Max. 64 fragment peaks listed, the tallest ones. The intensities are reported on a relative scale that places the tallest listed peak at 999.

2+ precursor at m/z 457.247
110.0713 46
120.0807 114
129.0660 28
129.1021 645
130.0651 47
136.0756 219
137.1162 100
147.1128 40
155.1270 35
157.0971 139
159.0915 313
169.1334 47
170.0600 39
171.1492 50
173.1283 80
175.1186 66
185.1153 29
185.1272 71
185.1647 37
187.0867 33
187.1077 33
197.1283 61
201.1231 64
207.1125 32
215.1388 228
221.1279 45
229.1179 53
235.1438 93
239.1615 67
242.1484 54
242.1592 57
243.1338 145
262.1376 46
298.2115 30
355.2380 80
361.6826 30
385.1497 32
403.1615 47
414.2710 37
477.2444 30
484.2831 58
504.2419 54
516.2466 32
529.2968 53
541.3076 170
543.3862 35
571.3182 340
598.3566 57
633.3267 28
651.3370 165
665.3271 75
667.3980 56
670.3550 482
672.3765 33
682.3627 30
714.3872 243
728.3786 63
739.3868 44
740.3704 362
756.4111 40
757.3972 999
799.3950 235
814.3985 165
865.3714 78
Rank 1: GVWSELSK[Label:13C(6)15N(2)], 99%
Modified residues: a heavy SILAC label on K8 | Chemical formula: C35[13C]6H64N8[15N]2O13 | Theoretical neutral mass: 912.4796 Da | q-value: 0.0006 | From protein: Cytoplasmic dynein 1 heavy chain 1 (DYNC1H1, Q14204) | Position in protein: 1331-1338 | Species: Homo sapiens | Stretches of unproven order: G1-V2, E5-L6
Annotated peaks: a2 129.10 | y1-H2O 137.12 | y1 155.13 | b2 157.10 | immonium W 159.09 | int LS-CO 173.13 | int LS 201.12 | int EL-CO 215.14 | y2 242.16 | int EL 243.13 | int WSE-H2O 385.15 | int WSE 403.16 | y4 484.28 | int WSEL 516.25 | y5 571.32 | y6-H2O 739.39 | y6-NH3 740.37 | y6 757.40

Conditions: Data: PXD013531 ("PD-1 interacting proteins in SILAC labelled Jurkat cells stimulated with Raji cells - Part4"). Species sampled: Homo sapiens. Sample details: strain: Jurkat T cells with heavy-labelled Raji B cells; material: PD-1-OST affinity-purified complexes from cell lysate; extract: Strep-Tactin affinity purification. Proteins were subjected to digestion with trypsin. Acquisition was done on Orbitrap Fusion Lumos. The peak lists were processed by MaxQuant, which moves fragments of known charge to their 1+ m/z.